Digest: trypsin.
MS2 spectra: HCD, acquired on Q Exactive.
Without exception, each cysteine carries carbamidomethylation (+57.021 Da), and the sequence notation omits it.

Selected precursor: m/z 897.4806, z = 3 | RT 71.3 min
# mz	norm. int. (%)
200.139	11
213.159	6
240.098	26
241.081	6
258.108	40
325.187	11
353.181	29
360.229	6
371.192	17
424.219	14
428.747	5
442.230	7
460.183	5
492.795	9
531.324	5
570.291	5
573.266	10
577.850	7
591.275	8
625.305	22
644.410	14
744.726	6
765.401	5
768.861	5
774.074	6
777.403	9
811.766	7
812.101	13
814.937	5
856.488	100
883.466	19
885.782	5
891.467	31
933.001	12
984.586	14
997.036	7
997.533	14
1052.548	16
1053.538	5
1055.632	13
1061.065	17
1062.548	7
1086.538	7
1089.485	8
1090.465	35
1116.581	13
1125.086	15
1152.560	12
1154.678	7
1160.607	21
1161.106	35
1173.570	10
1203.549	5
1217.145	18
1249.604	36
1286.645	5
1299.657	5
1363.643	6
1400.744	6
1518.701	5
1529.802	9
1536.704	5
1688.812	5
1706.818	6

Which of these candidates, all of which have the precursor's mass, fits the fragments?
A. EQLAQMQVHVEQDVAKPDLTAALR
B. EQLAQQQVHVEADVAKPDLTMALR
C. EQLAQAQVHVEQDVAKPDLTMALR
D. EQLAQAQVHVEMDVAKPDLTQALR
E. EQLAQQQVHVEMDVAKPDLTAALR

The answer is E.

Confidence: secure, 99%
Peak annotations: 200.139 int AK, 240.098 b2-H2O, 241.081 b2-NH3, 258.108 b2, 353.181 b3-H2O, 371.192 b3, 424.219 b4-H2O, 428.747 y8++, 442.230 b4, 492.795 y9++, 531.324 y5, 570.291 b5, 577.850 y11++, 644.410 y6, 765.401 y14++, 768.861 b13++, 774.074 y21+++, 811.766 y22+++, 812.101 y22+++ iso1, 814.937 y15++, 856.488 y8, 883.466 y16++, 891.467 parent-H2O+++, 933.001 y17++, 984.586 y9, 997.036 y18++, 997.533 y18++ iso1, 1052.548 y19-NH3++, 1055.632 y10, 1061.065 y19++, 1062.548 b9, 1116.581 y20-NH3++, 1125.086 y20++, 1154.678 y11, 1160.607 y21++, 1161.106 y21++ iso1, 1217.145 y22++, 1400.744 y13, 1518.701 b13-H2O, 1529.802 y14, 1536.704 b13, 1688.812 b15-H2O, 1706.818 b15